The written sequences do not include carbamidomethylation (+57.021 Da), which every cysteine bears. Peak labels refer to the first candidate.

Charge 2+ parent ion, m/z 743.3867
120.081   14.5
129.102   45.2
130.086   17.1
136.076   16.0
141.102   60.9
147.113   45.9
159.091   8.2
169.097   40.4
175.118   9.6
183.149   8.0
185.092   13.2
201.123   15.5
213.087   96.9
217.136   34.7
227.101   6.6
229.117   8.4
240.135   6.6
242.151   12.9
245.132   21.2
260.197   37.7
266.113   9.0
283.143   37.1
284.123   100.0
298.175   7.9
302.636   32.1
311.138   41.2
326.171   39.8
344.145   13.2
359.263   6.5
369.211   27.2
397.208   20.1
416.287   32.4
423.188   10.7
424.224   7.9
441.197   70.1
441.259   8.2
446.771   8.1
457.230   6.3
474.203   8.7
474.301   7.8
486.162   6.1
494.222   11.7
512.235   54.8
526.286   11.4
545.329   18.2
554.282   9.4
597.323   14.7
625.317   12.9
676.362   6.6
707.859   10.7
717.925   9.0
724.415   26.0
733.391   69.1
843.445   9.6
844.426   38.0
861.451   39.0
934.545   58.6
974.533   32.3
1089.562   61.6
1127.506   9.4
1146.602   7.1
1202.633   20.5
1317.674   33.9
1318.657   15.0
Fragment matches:
* 284.123 = b3+
* 213.087 = internal PD
* 441.197 = internal PDLD
* 733.391 = y7+
* 1089.562 = y10+
* 141.102 = a2+
* 512.235 = b5+
* 147.113 = y1+
* 129.102 = y1-H2O+
* 169.097 = b2+
* 326.171 = internal PDL
* 861.451 = y8+
* 844.426 = y8-NH3+
* 260.197 = y2+
* 1317.674 = y12+
* 416.287 = y4+
* 974.533 = y9+
* 369.211 = a4+
* 1202.633 = y11+
* 397.208 = b4+
* 545.329 = y5+
* 130.086 = y1-NH3+
* 201.123 = internal DL-CO
* 597.323 = a6+
* 185.092 = internal PD-CO
* 344.145 = internal DLD
* 242.151 = internal IQ
* 625.317 = b6+
* 494.222 = b5-H2O+
* 707.859 = y13++
* 843.445 = y8-H2O+
* 1127.506 = b11+
* 554.282 = internal PDLDI
* 266.113 = b3-H2O+
* 229.117 = internal DL
* 676.362 = y6+
* 359.263 = y3+
* 457.230 = internal DLDI
Ranked matches: {"APDLDIQGMEGVIK": "confident, 99%"}
PTMs: none
Chemical formula: C64H108N16O22S
Calculated mass: 1484.7545 Da
Precursor error: +2.9 ppm
Explained intensity: 73%
Source protein: Ferredoxin thioredoxin reductase alpha chain domain-containing protein (LOC100826761, I1IBY2)
Residues whose order the peaks leave open: none

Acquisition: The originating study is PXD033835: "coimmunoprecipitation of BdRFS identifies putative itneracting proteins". Organism(s): Brachypodium distachyon. The sample: material: leaf; health: healthy; extract: co-immunoprecipitation eluate, in-gel trypsin digest. Digestion: trypsin. Acquisition: HCD on Q Exactive HF.